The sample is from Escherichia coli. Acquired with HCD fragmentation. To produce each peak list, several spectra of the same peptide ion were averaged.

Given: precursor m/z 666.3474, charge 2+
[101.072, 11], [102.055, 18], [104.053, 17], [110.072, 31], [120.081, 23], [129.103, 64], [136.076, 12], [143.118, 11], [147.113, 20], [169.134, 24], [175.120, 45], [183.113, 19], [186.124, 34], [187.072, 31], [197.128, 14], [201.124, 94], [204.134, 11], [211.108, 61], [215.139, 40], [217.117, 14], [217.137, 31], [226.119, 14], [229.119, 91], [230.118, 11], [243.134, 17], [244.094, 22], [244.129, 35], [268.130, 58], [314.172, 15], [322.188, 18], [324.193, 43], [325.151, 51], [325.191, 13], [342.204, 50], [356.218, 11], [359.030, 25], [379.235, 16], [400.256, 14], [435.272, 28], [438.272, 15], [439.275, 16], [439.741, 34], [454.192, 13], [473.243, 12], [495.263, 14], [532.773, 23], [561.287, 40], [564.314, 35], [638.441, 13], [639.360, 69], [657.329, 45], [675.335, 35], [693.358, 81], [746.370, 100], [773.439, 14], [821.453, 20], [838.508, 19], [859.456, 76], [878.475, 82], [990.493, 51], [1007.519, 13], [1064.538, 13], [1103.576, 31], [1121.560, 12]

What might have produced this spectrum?
EVLMIANGEEVK
Confidence in the match: 0.99

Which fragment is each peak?
102.055 a1; 104.053 immonium M; 129.103 y1-H2O; 147.113 y1; 187.072 internal GE; 201.124 a2; 211.108 b2-H2O; 229.119 b2; 230.118 b2 isotope; 324.193 b3-H2O; 325.191 b3-H2O isotope; 342.204 b3; 473.243 b4; 561.287 y5; 639.360 b6-H2O; 675.335 y6; 746.370 y7; 859.456 y8; 990.493 y9; 1103.576 y10